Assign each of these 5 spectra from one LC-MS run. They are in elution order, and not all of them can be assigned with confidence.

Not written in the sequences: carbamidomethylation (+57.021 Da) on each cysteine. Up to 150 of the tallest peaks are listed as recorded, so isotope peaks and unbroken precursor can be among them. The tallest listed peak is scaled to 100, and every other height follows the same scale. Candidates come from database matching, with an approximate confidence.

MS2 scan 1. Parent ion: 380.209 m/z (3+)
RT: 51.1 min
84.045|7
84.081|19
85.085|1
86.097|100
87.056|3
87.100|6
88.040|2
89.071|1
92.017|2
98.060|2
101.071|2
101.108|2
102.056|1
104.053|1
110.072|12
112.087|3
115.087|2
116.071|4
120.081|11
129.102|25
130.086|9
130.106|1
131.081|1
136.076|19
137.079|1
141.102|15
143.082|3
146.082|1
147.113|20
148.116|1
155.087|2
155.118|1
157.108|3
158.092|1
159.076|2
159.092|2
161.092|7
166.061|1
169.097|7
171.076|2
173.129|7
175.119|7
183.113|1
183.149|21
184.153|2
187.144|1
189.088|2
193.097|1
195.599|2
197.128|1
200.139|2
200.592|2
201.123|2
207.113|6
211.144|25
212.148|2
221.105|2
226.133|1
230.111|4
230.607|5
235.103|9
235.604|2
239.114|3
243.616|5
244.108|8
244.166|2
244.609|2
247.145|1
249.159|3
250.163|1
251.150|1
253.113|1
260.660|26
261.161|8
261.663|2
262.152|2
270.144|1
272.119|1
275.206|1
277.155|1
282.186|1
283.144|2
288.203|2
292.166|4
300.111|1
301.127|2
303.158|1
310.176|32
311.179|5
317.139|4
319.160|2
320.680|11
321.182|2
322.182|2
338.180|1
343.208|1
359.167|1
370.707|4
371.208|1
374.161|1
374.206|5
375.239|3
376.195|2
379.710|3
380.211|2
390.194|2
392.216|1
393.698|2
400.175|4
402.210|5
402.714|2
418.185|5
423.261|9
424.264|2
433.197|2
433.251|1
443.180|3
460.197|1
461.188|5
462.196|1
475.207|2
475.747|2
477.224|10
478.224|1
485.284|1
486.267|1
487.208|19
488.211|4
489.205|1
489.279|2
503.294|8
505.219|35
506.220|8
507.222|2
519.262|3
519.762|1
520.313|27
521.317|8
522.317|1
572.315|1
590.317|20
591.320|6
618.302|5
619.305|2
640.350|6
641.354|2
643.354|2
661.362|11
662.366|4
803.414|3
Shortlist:
- RCTSIPLYK isolated at M+1 - 0.99
Annotated peaks:
- 84.081: Imm-K-NH3
- 85.085: Imm-K-NH3 13C
- 86.097: Imm-L/I
- 87.100: Imm-L/I 13C
- 101.108: Imm-K
- 112.087: Imm-R-NH3
- 129.102: y1-H2O
- 130.086: y1-NH3
- 130.106: y1-H2O 13C
- 136.076: Imm-Y
- 137.079: Imm-Y 13C
- 147.113: y1
- 148.116: y1 13C
- 161.092: internal TS-CO
- 171.076: internal TS-H2O
- 173.129: internal SI-CO
- 183.113: internal SI-H2O
- 183.149: internal IP-CO
- 184.153: internal IP-CO 13C
- 189.088: internal TS
- 200.592: b3-H2O 2+
- 201.123: internal SI
- 211.144: internal IP
- 212.148: internal IP 13C
- 244.108: b4-H2O 2+
- 244.609: b4-H2O 2+ 13C
- 249.159: internal LY-CO
- 250.163: internal LY-CO 13C
- 253.113: b4 2+
- 260.660: y4 2+
- 261.161: y4 2+ 13C
- 261.663: y4 2+ 13C2
- 277.155: internal LY
- 292.166: y2-H2O
- 300.111: b2-NH3
- 310.176: y2
- 311.179: y2 13C
- 317.139: b2
- 374.206: internal PLY
- 390.194: a3
- 400.175: b3-H2O
- 418.185: b3
- 423.261: y3
- 424.264: y3 13C
- 477.224: a4
- 478.224: a4 13C
- 487.208: b4-H2O
- 488.211: b4-H2O 13C
- 505.219: b4
- 506.220: b4 13C
- 507.222: b4 13C2
- 520.313: y4
- 521.317: y4 13C
- 522.317: y4 13C2
- 618.302: b5
- 619.305: b5 13C

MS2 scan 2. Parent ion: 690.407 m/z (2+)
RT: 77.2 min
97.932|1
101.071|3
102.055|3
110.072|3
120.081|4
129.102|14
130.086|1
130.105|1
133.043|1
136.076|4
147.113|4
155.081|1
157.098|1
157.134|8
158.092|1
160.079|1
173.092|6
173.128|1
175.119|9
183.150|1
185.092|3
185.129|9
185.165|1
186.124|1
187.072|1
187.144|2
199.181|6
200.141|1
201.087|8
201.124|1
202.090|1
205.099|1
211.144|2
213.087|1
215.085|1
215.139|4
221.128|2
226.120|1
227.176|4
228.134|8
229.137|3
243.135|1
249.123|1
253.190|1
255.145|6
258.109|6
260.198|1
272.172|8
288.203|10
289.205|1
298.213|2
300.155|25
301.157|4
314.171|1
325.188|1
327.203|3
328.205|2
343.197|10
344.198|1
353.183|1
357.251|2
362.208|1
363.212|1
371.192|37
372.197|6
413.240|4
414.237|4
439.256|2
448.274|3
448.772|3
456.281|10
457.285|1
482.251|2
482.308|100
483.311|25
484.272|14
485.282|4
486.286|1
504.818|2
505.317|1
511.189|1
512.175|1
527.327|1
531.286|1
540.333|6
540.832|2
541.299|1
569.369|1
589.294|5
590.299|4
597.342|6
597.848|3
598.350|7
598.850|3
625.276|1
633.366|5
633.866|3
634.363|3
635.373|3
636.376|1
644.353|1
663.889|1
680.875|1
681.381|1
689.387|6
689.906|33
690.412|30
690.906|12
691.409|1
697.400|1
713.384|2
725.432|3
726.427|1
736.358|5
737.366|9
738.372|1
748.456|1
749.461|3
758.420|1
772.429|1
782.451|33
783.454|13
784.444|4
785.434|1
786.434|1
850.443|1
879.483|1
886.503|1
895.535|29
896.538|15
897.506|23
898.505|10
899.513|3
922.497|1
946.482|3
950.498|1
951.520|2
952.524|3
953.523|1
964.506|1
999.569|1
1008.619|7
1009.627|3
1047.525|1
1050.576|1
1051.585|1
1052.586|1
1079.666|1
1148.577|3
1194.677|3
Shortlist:
- IADAILGKDPLPR isolated at M+1 - 0.99
Annotated peaks:
- 157.134: a2
- 158.092: y1-NH3
- 175.119: y1
- 183.150: internal PL-CO
- 185.092: internal DP-CO
- 185.129: b2
- 186.124: internal GK
- 187.072: internal AD
- 199.181: internal IL-CO
- 211.144: internal PL
- 213.087: internal DP
- 227.176: internal IL
- 255.145: y2-NH3
- 258.109: internal ADA
- 272.172: y2
- 298.213: internal AIL
- 300.155: b3
- 301.157: b3 13C
- 343.197: a4
- 344.198: a4 13C
- 353.183: b4-H2O
- 371.192: b4
- 372.197: b4 13C
- 413.240: internal DAIL
- 414.237: internal LGKD
- 448.274: y8 2+
- 448.772: y8 2+ 13C
- 456.281: a5
- 457.285: a5 13C
- 482.308: y4
- 483.311: y4 13C
- 484.272: b5
- 504.818: y9 2+
- 505.317: y9 2+ 13C
- 540.333: y10 2+
- 540.832: y10 2+ 13C
- 597.342: y5
- 598.350: y5 13C
- 633.366: y12 2+
- 633.866: y12 2+ 13C
- 634.363: y12 2+ 13C2
- 689.906: p 2+
- 690.412: p 2+ 13C
- 725.432: y6
- 782.451: y7
- 783.454: y7 13C
- 895.535: y8
- 896.538: y8 13C
- 897.506: b9
- 898.505: b9 13C
- 899.513: b9 13C2
- 1008.619: y9
- 1009.627: y9 13C
- 1079.666: y10
- 1194.677: y11

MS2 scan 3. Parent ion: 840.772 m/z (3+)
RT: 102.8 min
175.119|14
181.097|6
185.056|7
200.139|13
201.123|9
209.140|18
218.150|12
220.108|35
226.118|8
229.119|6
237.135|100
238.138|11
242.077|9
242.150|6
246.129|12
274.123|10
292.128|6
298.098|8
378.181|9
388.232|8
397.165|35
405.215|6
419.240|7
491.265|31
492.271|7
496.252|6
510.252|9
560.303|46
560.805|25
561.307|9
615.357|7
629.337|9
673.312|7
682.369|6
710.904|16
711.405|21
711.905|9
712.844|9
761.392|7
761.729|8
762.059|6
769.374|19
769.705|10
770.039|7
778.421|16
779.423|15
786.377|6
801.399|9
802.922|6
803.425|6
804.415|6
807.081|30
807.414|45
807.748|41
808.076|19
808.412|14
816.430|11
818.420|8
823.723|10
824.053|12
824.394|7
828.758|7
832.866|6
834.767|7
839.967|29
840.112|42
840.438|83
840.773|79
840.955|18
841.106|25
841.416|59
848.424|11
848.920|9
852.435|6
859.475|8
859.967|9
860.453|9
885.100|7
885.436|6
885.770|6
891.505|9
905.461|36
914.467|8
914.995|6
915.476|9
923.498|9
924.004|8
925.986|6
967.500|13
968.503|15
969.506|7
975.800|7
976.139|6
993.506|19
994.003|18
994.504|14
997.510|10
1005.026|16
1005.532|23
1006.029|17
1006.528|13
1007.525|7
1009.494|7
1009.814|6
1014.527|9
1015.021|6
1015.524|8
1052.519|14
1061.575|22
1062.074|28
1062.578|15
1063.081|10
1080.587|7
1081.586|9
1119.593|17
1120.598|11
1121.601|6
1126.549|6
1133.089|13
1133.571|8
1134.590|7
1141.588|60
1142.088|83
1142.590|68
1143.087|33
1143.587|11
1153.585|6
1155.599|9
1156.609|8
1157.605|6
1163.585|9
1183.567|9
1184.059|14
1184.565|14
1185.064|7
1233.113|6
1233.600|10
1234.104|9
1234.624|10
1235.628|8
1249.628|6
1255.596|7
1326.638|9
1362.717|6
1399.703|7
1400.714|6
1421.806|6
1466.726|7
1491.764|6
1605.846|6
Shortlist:
- VHCLYQLLEKDFRPLDLCAK isolated at M+2 - 0.99
Annotated peaks:
- 200.139: y2-H2O
- 201.123: y2-NH3
- 209.140: a2
- 218.150: y2
- 229.119: internal LD
- 237.135: b2
- 238.138: b2 13C
- 242.150: internal QL
- 246.129: internal CL-CO
- 274.123: internal CL
- 292.128: internal YQ
- 298.098: internal HC
- 378.181: y3
- 397.165: b3
- 405.215: internal LYQ
- 491.265: y4
- 492.271: y4 13C
- 510.252: b4
- 560.303: y9 2+
- 560.805: y9 2+ 13C
- 561.307: y9 2+ 13C2
- 673.312: b5
- 761.392: y18 3+
- 761.729: y18 3+ 13C
- 762.059: y18 3+ 13C2
- 802.922: y13 2+
- 803.425: y13 2+ 13C
- 807.081: y19 3+
- 807.414: y19 3+ 13C
- 807.748: y19 3+ 13C2
- 808.076: y19 3+ 13C3
- 816.430: y7
- 859.475: y14 2+
- 914.995: y15-NH3 2+
- 923.498: y15 2+
- 924.004: y15 2+ 13C
- 1005.026: y16 2+
- 1005.532: y16 2+ 13C
- 1006.029: y16 2+ 13C2
- 1006.528: y16 2+ 13C3
- 1014.527: b16 2+
- 1015.021: b16 2+ 13C
- 1015.524: b16 2+ 13C2
- 1061.575: y17 2+
- 1062.074: y17 2+ 13C
- 1062.578: y17 2+ 13C2
- 1063.081: y17 2+ 13C3
- 1119.593: y9
- 1120.598: y9 13C
- 1121.601: y9 13C2
- 1141.588: y18 2+
- 1142.088: y18 2+ 13C
- 1142.590: y18 2+ 13C2
- 1143.087: y18 2+ 13C3
- 1234.624: y10
- 1235.628: y10 13C
- 1362.717: y11
- 1399.703: b11
- 1400.714: b11 13C
- 1491.764: y12

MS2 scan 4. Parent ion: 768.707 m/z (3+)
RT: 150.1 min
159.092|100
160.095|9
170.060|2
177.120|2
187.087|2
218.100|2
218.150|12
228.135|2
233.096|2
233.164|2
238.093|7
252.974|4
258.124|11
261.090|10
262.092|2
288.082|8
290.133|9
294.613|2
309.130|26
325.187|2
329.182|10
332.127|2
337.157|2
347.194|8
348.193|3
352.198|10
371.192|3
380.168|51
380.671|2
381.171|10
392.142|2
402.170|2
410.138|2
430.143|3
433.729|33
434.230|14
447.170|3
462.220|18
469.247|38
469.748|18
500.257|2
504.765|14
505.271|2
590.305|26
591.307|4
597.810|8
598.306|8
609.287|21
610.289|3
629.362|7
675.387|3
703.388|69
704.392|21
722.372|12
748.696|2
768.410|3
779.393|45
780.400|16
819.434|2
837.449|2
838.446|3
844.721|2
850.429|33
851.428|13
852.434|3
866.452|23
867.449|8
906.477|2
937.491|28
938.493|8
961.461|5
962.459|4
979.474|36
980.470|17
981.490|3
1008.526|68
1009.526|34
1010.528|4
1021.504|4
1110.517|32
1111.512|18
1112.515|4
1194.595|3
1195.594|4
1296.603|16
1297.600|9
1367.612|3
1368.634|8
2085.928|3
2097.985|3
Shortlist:
- (carb)-GHAAPILYAAWMEAGLFDEAK - 0.75
Annotated peaks:
- 159.092: Imm-W
- 160.095: Imm-W 13C
- 218.150: y2
- 233.096: internal ME-CO
- 238.093: b2
- 258.124: internal AW
- 261.090: internal ME
- 262.092: internal ME 13C
- 309.130: b3
- 329.182: y3-H2O
- 332.127: internal MEA
- 347.194: y3
- 348.193: internal LYA
- 352.198: b7 2+
- 371.192: internal EAGL
- 380.168: b4
- 381.171: b4 13C
- 392.142: internal FDE
- 433.729: b8 2+
- 434.230: b8 2+ 13C
- 447.170: internal WME
- 462.220: y4
- 469.247: b9 2+
- 469.748: b9 2+ 13C
- 504.765: b10 2+
- 505.271: b10 2+ 13C
- 590.305: b6
- 591.307: b6 13C
- 597.810: b11 2+
- 598.306: b11 2+ 13C
- 609.287: y5
- 610.289: y5 13C
- 629.362: internal PILYAA
- 703.388: b7
- 704.392: b7 13C
- 722.372: y6
- 779.393: y7
- 780.400: y7 13C
- 850.429: y8
- 851.428: y8 13C
- 852.434: y8 13C2
- 866.452: b8
- 867.449: b8 13C
- 937.491: b9
- 938.493: b9 13C
- 961.461: y9-H2O
- 962.459: y9-H2O 13C
- 979.474: y9
- 980.470: y9 13C
- 1008.526: b10
- 1009.526: b10 13C
- 1010.528: b10 13C2
- 1110.517: y10
- 1111.512: y10 13C
- 1112.515: y10 13C2
- 1194.595: b11
- 1195.594: b11 13C
- 1296.603: y11
- 1297.600: y11 13C

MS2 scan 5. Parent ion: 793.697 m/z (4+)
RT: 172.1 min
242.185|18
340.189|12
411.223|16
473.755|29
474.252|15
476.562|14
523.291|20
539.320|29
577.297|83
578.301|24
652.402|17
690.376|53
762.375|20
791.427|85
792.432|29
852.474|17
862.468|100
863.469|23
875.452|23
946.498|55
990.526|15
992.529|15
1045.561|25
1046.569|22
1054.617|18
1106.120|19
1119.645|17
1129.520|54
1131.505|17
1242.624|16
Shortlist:
- EHLGDPLLAVLESAILKPIEAVATLSQNTK isolated at M+1 - 0.90
Annotated peaks:
- 242.185: internal LK
- 340.189: internal PIE
- 411.223: internal PIEA
- 473.755: b9 2+
- 523.291: b10 2+
- 577.297: y5
- 578.301: y5 13C
- 690.376: y6
- 762.375: b7
- 791.427: y7
- 792.432: y7 13C
- 862.468: y8
- 863.469: y8 13C
- 875.452: b8
- 946.498: b9
- 1045.561: b10
- 1046.569: b10 13C
- 1054.617: y20-H2O 2+

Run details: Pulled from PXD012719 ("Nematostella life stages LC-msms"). Sample origin: Nematostella vectensis. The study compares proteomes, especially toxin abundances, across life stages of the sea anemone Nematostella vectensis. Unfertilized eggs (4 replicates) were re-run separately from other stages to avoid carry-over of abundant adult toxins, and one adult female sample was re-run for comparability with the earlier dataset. Proteolysis was carried out with trypsin. Run on Q Exactive, fragmented with HCD.